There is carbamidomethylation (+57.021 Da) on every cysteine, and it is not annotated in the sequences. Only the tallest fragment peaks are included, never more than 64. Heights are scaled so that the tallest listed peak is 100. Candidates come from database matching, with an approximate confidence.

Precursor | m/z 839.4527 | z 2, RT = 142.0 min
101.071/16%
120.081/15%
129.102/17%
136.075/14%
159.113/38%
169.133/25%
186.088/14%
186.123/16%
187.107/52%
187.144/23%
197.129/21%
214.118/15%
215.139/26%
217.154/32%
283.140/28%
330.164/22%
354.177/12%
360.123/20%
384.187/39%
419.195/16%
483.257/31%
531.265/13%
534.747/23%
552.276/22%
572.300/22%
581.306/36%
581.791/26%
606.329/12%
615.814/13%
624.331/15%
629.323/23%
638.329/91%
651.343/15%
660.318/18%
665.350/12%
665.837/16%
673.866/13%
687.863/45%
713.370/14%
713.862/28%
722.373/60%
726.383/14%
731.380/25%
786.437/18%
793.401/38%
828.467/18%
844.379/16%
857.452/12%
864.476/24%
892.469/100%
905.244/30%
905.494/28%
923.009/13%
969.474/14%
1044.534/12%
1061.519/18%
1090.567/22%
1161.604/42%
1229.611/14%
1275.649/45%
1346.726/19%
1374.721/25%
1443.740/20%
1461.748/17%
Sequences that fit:
  LTGM[Oxidation]AFRVPTANVSVV: 99%
Modifications: oxidation on M4
Elemental formula: C74H124N20O22S
Theoretical neutral mass: 1676.8920 Da
Precursor error: -0.7 ppm
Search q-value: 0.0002
Organism: Homo sapiens
Peptide ends: one end was not made by the enzyme
Peak labels:
- immonium F, 120.081
- int(VS-28), 159.113
- int(AN), 186.088
- int(NV-28), 186.123
- int(VS), 187.107
- a(2), 187.144
- b(2)-18, 197.129
- int(NV), 214.118
- b(2), 215.139
- y(2), 217.154
- int(PTAN), 384.187
- b(4), 419.195
- int(PTANV), 483.257
- b(11)-18(2+), 572.300
- b(11)(2+), 581.306
- b(12)-18(2+), 629.323
- b(12)(2+), 638.329
- b(13)(2+), 687.863
- b(14)-18(2+), 722.373
- b(14)(2+), 731.380
- y(8), 786.437
- b(7), 793.401
- b(8)-64, 828.467
- a(8), 864.476
- b(8), 892.469
- b(10), 1090.567
- b(11), 1161.604
- b(12), 1275.649
- a(13), 1346.726
- b(13), 1374.721
- b(14)-18, 1443.740
- b(14), 1461.748

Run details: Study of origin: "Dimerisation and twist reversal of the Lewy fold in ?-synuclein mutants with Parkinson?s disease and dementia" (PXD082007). The material is from Homo sapiens. Sample conditions: material: brain; extract: sarkosyl-insoluble fraction; method: label-free LC-MS/MS, Q Exactive Plus. The digest was prepared with trypsin. MS2 fragmentation method: HCD.